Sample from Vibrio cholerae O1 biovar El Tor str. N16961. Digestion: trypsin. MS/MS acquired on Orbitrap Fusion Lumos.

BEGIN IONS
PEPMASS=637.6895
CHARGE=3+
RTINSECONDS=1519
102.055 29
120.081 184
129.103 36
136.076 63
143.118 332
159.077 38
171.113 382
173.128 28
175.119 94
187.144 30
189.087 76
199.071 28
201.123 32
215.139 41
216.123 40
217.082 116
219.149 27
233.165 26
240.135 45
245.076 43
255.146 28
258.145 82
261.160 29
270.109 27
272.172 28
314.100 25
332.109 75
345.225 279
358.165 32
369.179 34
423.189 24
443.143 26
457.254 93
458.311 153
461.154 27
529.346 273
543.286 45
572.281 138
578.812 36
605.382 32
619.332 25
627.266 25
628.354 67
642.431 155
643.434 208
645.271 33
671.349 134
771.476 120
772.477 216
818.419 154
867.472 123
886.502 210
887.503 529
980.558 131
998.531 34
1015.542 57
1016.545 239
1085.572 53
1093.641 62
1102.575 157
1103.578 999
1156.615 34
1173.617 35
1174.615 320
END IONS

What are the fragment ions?
175.12 y1 | 272.17 y2 | 457.25 y4 | 572.28 y5 | 671.35 y6 | 818.42 y7 | 171.11 b2 | 605.38 b6 | 867.47 b8 | 980.56 b9 | 1093.64 b10 | 255.15 y2-17 | 143.12 a2 | 120.08 imm(F)

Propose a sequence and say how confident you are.
GLIAHLFDILFVDNAPR
Est. probability: 0.99
Another precursor seems to contribute: VASEDELAIGLR/2 at m/z 636.84, with 258.15 b3 | 345.23 y3 | 458.31 y4 | 529.35 y5 | 642.43 y6 | 771.48 y7 | 886.50 y8 | 1015.54 y9 | 1102.58 y10 | 1173.62 y11